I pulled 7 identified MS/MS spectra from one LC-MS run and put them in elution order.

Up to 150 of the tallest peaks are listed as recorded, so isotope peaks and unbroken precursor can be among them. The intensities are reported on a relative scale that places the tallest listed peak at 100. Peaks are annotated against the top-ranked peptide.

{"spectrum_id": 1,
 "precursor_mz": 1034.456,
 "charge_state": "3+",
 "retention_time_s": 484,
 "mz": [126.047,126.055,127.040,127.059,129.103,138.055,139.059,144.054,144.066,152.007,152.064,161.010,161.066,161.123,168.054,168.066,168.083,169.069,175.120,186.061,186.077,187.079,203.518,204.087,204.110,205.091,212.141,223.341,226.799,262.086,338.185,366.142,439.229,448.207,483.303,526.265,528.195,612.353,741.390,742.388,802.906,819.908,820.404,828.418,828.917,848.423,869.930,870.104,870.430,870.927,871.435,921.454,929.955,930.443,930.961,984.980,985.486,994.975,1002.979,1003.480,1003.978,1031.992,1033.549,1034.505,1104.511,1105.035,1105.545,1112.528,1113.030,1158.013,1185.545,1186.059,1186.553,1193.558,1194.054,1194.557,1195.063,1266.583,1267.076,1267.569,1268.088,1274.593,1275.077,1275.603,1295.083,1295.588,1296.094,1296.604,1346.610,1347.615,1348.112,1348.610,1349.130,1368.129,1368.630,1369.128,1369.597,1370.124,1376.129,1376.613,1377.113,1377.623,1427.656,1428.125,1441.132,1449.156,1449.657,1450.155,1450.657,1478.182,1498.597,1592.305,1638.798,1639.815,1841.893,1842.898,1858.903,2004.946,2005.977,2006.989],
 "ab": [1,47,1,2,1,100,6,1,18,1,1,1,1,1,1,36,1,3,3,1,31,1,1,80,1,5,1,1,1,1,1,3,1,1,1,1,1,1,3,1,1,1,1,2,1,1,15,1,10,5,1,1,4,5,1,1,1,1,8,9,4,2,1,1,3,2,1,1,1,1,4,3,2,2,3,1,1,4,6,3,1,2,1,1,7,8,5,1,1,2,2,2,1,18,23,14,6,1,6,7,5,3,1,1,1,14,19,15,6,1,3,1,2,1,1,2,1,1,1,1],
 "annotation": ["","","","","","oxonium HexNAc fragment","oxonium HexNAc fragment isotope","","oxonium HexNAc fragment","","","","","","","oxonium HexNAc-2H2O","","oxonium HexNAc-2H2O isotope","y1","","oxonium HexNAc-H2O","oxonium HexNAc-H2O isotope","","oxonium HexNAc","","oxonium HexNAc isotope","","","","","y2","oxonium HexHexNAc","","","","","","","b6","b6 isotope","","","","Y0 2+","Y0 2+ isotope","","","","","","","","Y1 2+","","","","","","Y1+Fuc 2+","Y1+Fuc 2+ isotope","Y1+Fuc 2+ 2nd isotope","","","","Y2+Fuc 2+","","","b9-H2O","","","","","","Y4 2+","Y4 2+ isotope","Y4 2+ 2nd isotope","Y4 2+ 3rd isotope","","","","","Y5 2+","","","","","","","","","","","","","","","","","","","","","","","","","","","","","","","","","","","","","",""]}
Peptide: TKPREEQFN(HexNAc4Hex3Fuc1)STYR selected as M+1
Confidence in the match: probable, 90%
Could also be: none close

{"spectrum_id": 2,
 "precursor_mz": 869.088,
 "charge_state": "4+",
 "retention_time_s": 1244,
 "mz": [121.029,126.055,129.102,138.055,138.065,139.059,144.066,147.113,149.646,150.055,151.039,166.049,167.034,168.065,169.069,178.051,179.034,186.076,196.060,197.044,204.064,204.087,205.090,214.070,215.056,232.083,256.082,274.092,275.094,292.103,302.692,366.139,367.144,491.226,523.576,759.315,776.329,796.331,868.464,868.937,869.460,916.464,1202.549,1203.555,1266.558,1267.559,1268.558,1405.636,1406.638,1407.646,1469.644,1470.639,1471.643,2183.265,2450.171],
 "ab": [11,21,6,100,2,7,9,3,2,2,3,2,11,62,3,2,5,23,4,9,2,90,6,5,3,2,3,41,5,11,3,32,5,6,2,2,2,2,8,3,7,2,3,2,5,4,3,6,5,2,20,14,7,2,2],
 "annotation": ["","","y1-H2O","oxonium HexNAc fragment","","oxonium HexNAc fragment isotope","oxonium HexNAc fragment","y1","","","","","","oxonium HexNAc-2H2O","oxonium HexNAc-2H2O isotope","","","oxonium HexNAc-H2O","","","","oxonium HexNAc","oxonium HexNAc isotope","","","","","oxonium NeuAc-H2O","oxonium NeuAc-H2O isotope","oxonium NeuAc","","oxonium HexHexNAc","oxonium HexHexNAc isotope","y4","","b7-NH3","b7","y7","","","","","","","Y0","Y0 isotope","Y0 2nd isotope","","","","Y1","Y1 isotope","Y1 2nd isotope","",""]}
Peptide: LGN(HexNAc4Hex5NeuAc2)WSAM(ox)PSC(cam)K selected as M+2
Confidence in the match: probable, 90%
Could also be: none close

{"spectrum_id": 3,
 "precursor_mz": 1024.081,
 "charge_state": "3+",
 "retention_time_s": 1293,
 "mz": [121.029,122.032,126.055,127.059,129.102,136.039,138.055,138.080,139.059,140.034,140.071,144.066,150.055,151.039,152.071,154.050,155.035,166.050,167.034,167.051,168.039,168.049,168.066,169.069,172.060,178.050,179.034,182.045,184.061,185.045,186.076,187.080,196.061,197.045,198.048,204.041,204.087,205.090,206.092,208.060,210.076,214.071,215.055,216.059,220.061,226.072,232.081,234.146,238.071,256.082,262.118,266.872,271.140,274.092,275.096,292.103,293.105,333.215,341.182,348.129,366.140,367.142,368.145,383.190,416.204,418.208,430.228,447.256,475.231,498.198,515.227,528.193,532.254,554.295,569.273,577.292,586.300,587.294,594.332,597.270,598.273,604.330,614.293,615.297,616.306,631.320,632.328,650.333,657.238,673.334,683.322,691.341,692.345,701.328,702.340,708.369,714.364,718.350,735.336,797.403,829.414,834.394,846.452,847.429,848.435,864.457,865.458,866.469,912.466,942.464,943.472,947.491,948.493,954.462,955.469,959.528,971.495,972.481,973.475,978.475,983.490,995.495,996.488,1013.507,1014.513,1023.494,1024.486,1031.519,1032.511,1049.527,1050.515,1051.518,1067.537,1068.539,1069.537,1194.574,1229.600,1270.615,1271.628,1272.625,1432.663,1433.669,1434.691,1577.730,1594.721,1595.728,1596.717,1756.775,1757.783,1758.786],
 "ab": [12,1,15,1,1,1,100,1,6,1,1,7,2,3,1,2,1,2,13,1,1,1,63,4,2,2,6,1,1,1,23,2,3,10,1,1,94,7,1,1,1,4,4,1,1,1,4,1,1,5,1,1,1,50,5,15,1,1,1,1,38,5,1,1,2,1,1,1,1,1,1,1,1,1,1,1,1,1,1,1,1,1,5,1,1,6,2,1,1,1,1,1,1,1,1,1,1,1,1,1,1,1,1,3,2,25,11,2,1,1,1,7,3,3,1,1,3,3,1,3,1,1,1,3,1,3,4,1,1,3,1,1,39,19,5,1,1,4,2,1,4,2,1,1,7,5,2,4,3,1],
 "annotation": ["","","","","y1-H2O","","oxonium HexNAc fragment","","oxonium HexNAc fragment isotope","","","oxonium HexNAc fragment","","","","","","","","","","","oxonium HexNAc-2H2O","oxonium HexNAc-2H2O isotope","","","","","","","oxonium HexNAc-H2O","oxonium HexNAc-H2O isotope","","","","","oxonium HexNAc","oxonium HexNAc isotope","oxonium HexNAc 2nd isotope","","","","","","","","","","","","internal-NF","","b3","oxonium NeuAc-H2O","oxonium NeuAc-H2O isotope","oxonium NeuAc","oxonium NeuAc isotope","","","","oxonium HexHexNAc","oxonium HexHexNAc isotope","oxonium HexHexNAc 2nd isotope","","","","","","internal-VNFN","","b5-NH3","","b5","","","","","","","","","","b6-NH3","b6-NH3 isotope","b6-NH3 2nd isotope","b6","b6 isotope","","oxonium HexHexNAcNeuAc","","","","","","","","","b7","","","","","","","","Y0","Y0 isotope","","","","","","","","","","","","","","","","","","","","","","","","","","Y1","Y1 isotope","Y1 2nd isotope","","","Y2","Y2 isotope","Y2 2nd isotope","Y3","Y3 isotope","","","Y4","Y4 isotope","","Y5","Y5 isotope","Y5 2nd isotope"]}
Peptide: GVNFN(HexNAc4Hex5NeuAc2)VSK selected as M+1
Confidence in the match: probable, 90%
Could also be: none close

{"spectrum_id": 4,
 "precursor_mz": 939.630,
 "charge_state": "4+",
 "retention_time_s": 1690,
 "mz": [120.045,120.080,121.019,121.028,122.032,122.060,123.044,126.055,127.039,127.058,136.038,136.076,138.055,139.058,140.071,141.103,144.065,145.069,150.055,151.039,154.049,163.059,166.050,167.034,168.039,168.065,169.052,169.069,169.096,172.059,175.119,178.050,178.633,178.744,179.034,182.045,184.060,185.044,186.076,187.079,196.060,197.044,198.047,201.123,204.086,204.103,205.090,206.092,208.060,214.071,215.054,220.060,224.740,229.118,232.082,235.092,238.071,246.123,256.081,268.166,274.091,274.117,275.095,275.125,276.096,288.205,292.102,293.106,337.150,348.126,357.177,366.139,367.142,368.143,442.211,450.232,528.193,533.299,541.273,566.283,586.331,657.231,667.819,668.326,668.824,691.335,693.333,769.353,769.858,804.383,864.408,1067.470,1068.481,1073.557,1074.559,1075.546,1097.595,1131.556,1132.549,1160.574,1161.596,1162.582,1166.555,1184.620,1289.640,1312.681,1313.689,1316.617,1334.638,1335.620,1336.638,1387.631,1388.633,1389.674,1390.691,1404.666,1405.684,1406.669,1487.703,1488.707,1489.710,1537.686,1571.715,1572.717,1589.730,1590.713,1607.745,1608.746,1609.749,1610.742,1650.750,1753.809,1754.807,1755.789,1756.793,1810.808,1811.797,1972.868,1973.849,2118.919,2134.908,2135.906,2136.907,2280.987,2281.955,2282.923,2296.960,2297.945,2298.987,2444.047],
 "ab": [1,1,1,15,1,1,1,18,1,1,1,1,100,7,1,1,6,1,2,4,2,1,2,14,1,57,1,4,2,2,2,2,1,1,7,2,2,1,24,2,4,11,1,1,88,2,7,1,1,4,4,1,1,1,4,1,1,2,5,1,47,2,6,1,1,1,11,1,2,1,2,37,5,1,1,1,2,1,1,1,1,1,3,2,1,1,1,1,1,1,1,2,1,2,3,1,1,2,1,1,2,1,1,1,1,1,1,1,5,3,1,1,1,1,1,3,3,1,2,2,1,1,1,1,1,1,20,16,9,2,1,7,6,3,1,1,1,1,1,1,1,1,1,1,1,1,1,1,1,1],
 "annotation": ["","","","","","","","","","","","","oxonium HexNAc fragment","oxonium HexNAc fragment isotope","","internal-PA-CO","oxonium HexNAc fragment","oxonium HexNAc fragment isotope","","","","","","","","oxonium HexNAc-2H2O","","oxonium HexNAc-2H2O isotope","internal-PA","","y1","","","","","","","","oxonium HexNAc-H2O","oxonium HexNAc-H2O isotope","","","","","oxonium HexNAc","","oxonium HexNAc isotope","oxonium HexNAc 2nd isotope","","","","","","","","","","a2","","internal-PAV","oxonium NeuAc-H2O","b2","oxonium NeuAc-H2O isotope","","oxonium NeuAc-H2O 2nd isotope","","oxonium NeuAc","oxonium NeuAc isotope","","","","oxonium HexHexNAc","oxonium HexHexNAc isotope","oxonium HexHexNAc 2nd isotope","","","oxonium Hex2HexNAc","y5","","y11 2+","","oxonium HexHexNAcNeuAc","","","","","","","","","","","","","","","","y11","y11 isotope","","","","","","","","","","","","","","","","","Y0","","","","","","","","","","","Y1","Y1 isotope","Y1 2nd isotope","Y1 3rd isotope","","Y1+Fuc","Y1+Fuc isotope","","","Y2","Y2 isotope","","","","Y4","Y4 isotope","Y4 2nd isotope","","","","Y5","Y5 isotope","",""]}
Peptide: SWPAVGN(HexNAc4Hex5Fuc1NeuAc2)C(cam)SSALR
Confidence in the match: probable, 90%
Could also be: none close

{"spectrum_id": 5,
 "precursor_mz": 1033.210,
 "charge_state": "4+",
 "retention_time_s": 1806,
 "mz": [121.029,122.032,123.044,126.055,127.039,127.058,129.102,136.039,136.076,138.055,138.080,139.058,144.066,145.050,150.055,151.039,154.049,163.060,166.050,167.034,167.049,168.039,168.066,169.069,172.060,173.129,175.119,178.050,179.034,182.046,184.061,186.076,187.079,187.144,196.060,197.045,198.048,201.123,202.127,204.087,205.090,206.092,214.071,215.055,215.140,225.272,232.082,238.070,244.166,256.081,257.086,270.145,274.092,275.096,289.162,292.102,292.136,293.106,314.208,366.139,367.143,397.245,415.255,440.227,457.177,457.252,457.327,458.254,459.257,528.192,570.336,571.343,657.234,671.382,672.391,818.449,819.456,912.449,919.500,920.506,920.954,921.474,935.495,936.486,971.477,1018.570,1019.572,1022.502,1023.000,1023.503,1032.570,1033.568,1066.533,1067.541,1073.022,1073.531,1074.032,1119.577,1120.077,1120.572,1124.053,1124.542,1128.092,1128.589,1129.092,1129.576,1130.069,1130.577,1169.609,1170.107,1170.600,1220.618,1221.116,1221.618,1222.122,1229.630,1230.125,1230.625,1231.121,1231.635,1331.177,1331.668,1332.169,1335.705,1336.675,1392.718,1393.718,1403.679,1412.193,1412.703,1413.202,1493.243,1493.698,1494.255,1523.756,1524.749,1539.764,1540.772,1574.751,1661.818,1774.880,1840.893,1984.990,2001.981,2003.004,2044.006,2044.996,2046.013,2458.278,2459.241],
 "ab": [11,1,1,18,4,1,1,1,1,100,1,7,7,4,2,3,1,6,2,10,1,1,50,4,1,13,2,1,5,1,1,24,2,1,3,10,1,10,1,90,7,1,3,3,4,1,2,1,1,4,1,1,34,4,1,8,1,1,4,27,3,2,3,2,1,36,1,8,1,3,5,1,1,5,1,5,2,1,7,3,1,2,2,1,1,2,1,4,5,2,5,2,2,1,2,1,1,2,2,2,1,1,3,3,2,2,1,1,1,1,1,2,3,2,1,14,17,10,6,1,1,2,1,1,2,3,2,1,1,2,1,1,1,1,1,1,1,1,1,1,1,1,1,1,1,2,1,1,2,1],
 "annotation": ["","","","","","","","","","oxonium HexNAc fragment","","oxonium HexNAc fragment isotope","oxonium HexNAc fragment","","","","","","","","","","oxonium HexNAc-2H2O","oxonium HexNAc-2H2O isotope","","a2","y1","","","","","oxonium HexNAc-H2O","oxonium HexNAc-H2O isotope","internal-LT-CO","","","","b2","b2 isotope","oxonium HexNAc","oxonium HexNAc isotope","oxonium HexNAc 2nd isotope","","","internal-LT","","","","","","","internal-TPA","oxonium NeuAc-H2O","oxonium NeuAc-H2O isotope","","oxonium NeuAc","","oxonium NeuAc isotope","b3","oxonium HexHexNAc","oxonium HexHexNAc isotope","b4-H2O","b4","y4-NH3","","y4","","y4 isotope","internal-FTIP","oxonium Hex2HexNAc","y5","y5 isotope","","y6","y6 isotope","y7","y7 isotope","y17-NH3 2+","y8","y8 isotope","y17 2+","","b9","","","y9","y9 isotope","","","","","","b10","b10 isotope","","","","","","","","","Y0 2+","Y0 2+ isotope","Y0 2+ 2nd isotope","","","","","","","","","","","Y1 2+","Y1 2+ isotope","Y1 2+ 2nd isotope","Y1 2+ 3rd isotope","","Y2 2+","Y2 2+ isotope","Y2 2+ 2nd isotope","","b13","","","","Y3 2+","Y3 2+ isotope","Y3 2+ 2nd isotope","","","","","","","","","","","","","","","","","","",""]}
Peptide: TVLTPATNHMGN(HexNAc3Hex6NeuAc1)VTFTIPANR selected as M+2
Confidence in the match: probable, 90%
Could also be: none close

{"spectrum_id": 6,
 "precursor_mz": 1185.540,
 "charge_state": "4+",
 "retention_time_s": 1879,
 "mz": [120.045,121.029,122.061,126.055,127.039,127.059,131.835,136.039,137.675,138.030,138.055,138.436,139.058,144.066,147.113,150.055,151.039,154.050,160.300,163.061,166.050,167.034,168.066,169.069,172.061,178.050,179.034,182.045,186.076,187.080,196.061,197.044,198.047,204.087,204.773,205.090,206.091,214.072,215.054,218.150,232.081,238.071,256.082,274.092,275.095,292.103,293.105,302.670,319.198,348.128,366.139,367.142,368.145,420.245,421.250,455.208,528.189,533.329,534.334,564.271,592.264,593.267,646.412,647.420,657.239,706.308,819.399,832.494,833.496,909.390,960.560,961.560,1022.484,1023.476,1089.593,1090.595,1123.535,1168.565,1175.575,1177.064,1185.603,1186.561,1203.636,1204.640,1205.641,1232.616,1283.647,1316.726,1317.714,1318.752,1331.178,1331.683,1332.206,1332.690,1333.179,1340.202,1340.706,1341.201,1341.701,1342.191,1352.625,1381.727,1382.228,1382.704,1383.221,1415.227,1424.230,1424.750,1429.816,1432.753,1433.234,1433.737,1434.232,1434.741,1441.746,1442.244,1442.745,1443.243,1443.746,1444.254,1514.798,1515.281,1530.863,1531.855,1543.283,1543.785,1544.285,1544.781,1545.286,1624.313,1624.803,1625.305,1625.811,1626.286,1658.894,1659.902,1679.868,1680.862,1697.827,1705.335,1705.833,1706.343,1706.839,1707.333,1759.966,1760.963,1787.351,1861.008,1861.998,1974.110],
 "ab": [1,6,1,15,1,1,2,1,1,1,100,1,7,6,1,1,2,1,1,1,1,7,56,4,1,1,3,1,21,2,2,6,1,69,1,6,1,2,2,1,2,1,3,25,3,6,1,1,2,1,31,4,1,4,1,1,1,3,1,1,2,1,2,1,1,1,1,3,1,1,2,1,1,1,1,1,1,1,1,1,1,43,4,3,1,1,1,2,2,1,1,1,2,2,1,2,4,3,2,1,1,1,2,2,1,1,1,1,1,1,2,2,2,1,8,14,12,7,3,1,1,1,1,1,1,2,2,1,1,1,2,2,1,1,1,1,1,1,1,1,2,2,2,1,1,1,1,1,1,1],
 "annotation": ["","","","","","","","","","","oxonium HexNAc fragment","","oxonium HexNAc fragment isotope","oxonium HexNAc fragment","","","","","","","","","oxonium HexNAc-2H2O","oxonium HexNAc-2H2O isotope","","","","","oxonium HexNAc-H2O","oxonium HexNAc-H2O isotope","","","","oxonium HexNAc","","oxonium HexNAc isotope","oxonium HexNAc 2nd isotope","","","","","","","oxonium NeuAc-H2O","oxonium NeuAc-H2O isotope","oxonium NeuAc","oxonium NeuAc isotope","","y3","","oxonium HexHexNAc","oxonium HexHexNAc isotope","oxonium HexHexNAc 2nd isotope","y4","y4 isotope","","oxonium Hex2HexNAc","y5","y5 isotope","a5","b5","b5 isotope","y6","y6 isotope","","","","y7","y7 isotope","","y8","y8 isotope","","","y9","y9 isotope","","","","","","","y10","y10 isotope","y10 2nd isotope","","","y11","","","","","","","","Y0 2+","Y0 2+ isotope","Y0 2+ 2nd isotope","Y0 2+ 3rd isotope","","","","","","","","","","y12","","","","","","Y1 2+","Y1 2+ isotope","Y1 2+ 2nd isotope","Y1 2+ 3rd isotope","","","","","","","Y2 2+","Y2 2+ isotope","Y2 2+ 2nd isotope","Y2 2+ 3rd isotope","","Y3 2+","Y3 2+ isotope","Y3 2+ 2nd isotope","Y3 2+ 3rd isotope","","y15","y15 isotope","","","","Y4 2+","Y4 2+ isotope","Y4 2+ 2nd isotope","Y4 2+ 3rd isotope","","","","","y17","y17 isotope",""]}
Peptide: MVSHHNLTTGATLINEQWLLTTAK with an N-glycan of about 2060 Da, composition not settled
Confidence in the match: probable, 90%
Could also be: none close

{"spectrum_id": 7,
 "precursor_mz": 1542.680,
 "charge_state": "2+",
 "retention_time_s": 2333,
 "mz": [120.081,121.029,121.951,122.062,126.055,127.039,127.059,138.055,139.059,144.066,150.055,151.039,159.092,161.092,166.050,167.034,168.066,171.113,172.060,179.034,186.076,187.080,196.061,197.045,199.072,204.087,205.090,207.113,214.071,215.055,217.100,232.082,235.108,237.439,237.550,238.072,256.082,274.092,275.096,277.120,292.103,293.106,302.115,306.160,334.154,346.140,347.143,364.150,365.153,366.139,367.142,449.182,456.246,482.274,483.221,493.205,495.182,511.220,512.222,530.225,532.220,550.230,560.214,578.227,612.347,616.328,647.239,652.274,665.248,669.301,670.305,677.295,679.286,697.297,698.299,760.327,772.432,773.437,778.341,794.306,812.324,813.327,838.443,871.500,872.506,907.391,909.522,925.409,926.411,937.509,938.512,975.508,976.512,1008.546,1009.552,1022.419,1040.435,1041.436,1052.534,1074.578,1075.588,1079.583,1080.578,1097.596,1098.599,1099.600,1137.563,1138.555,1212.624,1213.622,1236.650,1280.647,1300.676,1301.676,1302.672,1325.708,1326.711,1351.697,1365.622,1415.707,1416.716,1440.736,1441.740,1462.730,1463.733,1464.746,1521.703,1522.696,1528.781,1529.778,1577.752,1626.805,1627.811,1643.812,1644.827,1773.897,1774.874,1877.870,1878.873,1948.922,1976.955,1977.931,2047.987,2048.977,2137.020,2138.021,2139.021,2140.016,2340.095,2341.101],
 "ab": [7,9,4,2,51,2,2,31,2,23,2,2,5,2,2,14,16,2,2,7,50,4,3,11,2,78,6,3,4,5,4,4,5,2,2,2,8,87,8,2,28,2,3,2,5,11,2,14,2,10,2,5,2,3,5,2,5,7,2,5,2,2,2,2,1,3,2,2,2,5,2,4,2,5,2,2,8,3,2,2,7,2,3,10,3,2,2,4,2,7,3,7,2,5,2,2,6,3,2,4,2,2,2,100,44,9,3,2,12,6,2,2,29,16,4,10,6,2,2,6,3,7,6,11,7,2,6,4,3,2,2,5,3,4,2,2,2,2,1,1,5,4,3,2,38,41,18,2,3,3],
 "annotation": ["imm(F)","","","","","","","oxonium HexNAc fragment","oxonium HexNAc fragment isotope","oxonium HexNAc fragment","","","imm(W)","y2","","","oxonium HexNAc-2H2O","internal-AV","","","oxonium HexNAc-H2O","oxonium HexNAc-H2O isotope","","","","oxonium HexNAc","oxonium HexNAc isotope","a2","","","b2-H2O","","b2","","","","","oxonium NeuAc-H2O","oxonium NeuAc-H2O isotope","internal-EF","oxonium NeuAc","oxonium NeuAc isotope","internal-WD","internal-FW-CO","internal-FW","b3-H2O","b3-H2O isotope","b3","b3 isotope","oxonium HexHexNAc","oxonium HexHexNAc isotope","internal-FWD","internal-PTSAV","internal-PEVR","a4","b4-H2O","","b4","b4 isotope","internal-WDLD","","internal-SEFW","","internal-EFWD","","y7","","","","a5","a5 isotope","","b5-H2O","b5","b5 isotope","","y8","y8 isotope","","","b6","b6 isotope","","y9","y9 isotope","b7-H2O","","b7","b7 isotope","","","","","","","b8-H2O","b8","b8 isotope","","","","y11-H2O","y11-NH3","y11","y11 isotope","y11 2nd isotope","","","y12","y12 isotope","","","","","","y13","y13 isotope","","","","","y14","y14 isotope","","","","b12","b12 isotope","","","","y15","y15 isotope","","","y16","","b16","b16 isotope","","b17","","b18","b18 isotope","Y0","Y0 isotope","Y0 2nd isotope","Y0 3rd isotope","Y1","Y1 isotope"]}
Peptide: FSEFWDLDPEVRPTSAVAA plus O-linked sugar of composition HexNAc1Hex1NeuAc2 (+947.323 Da), site not determined
Confidence in the match: probable, 90%
Could also be: none close

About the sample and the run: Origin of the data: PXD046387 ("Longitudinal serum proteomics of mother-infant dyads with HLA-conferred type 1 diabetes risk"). The material is from Homo sapiens. The sample: material: serum; clinical group: HLA-conferred type 1 diabetes risk; time: time of delivery. Enzyme: trypsin. MS2 spectra: HCD, acquired on Q Exactive HF.